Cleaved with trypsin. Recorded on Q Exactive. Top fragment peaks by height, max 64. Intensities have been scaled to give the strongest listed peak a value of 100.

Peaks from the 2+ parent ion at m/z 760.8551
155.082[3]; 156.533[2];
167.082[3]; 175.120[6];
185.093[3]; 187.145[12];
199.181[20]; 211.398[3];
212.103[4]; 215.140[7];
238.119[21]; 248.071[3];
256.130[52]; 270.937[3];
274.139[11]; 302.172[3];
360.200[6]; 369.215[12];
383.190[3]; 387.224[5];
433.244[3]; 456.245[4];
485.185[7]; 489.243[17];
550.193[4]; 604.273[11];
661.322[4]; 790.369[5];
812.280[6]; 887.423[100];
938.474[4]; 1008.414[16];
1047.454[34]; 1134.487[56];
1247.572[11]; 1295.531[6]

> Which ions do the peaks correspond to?
175.120 = y1 +R | 360.200 = y3 +GQ | 489.243 = y4 +E | 604.273 = y5 +D | 790.369 = y7 +SV | 887.423 = y8 +P | 1047.454 = y9 +C[+57.0215] | 1134.487 = y10 +S | 1247.572 = y11 +L | 274.139 = b3 +ATT | 387.224 = b4 +L | 155.082 = b2-H2O | 256.130 = b3-H2O | 369.215 = b4-H2O | 456.245 = b5-H2O | 167.082 = internal PS-H2O | 185.093 = internal PS | 187.145 = internal TL-CO | 215.140 = internal TL | 248.071 = internal SC[+57.0215] | 302.172 = internal TLS

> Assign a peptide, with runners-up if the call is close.
ATTLSC[+57.0215]PSVDEGQR
Assignment confidence: 99%

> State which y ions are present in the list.
y1, y3, y4, y5, y7, y8, y9, y10 and y11.

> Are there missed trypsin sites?
None present.

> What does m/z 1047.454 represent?
The signal at m/z 1047.454 is annotated y9: the last 9 residues (CPSVDEGQR), charge 1+.